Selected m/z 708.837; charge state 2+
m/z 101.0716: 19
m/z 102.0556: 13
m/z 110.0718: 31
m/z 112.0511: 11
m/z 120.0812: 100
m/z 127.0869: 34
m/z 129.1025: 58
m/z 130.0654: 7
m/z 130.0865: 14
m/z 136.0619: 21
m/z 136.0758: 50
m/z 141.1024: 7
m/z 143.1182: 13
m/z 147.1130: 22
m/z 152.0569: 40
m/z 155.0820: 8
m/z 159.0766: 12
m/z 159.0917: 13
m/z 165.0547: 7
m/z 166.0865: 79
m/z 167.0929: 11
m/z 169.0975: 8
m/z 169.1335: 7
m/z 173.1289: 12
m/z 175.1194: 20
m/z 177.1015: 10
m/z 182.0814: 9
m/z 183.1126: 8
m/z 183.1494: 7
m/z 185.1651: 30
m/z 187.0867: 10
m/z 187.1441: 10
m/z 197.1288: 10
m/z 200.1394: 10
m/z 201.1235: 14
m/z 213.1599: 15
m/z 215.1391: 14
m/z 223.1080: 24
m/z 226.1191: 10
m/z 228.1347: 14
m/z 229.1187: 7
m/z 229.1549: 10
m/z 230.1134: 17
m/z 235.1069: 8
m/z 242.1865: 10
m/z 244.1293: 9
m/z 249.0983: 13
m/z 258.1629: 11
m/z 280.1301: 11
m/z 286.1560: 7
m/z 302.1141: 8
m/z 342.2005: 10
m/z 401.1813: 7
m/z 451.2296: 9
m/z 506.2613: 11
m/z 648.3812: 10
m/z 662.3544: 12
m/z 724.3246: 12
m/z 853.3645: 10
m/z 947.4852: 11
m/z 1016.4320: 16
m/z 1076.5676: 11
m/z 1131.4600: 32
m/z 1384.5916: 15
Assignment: DKYVGVSSDSVGGF
Assignment confidence: 80%
Close rivals: none found
Neutral mass: 1415.659 Da
Annotation:
m/z 101.0716: 19 <?>
m/z 102.0556: 13 <?>
m/z 110.0718: 31 <?>
m/z 112.0511: 11 <?>
m/z 120.0812: 100 <Imm-F>
m/z 127.0869: 34 <?>
m/z 129.1025: 58 <?>
m/z 130.0654: 7 <?>
m/z 130.0865: 14 <?>
m/z 136.0619: 21 <?>
m/z 136.0758: 50 <Imm-Y>
m/z 141.1024: 7 <?>
m/z 143.1182: 13 <?>
m/z 147.1130: 22 <?>
m/z 152.0569: 40 <?>
m/z 155.0820: 8 <?>
m/z 159.0766: 12 <?>
m/z 159.0917: 13 <?>
m/z 165.0547: 7 <?>
m/z 166.0865: 79 <y1>
m/z 167.0929: 11 <?>
m/z 169.0975: 8 <?>
m/z 169.1335: 7 <?>
m/z 173.1289: 12 <?>
m/z 175.1194: 20 <?>
m/z 177.1015: 10 <?>
m/z 182.0814: 9 <?>
m/z 183.1126: 8 <?>
m/z 183.1494: 7 <?>
m/z 185.1651: 30 <?>
m/z 187.0867: 10 <?>
m/z 187.1441: 10 <?>
m/z 197.1288: 10 <?>
m/z 200.1394: 10 <?>
m/z 201.1235: 14 <?>
m/z 213.1599: 15 <?>
m/z 215.1391: 14 <?>
m/z 223.1080: 24 <y2>
m/z 226.1191: 10 <b2-H2O>
m/z 228.1347: 14 <?>
m/z 229.1187: 7 <?>
m/z 229.1549: 10 <?>
m/z 230.1134: 17 <?>
m/z 235.1069: 8 <?>
m/z 242.1865: 10 <?>
m/z 244.1293: 9 <b2>
m/z 249.0983: 13 <?>
m/z 258.1629: 11 <?>
m/z 280.1301: 11 <y3>
m/z 286.1560: 7 <?>
m/z 302.1141: 8 <?>
m/z 342.2005: 10 <?>
m/z 401.1813: 7 <?>
m/z 451.2296: 9 <?>
m/z 506.2613: 11 <b4>
m/z 648.3812: 10 <?>
m/z 662.3544: 12 <b6>
m/z 724.3246: 12 <?>
m/z 853.3645: 10 <?>
m/z 947.4852: 11 <?>
m/z 1016.4320: 16 <?>
m/z 1076.5676: 11 <?>
m/z 1131.4600: 32 <?>
m/z 1384.5916: 15 <?>

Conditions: The material is from Mus musculus. Recorded for this sample: strain: NOD; material: pancreatic islets. Enzymatic digestion was performed using trypsin. Tandem mass spectra were obtained on timsTOF. The peak lists were processed by MaxQuant, which moves fragments of known charge to their 1+ m/z.